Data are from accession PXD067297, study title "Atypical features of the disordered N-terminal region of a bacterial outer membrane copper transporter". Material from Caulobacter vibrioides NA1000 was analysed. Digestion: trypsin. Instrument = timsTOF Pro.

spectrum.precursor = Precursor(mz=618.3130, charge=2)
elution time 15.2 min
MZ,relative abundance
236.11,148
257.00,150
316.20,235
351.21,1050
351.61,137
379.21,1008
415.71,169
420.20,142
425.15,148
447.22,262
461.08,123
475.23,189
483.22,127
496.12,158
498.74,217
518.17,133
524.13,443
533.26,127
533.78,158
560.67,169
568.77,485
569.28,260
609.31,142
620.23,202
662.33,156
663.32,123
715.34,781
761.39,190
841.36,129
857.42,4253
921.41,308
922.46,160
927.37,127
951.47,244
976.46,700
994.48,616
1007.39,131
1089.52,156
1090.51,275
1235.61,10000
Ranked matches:
1. VAAHPGEVC(+57.02)PAK: 0.99
Formula: C53H86N16O16S
Theoretical neutral mass: 1234.6128 Da
Mass error: -1.1 ppm
Cleavages seen: 8 of 11
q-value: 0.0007
Protein: Alkyl hydroperoxide reductase C (CCNA_03012, A0A0H3CDP2)
Peaks accounted for: a4 351.21, b4 379.21, y8-H2O++ 420.20, y4 475.23, y10++ 533.26, y11++ 568.77, p-H2O++ 609.31, b7 662.33, b8 761.39, y8 857.42, b9 921.41, y9-H2O 976.46, y9 994.48, b11 1089.52, p 1235.61